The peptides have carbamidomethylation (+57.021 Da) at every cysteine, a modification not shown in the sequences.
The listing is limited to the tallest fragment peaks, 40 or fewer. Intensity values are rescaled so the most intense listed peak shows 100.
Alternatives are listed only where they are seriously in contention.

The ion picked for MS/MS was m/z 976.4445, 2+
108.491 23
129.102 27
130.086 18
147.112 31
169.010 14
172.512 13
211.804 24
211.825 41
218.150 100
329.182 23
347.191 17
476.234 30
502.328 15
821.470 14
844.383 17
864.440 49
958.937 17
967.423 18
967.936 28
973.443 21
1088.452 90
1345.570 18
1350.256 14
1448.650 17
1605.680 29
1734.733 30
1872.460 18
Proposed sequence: RASANQSEEDSTSLEEAK (confidence 90%)
Mods: none; Molecular formula: C76H126N24O36; Calculated mass: 1950.8767 Da; Bonds covered: 7 of 17; Source protein: PTS system mannitol-specific EIICB component (mtlA, Q185K8); Measured neutral mass: 1950.874 Da; Residues whose order the peaks leave open: R1-E8, S11-L14
What each peak is: 218.150 y2, 1088.452 b10, 864.440 y8, 147.112 y1, 1734.733 b16, 476.234 y4, 1605.680 b15, 967.936 p-NH3(2+), 129.102 y1-H2O, 329.182 y3-H2O, 973.443 b9, 967.423 p-H2O(2+), 130.086 y1-NH3, 1345.570 b13-H2O, 347.191 y3, 844.383 b8

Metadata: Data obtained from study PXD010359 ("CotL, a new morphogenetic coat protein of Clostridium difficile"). Material from Clostridioides difficile 630 was analysed. The sample: strain: 630; material: spores; extract: total spore proteins, urea 8 M. The peptides result from digestion with trypsin. Fragmentation was carried out by HCD, with Q Exactive HF as the instrument.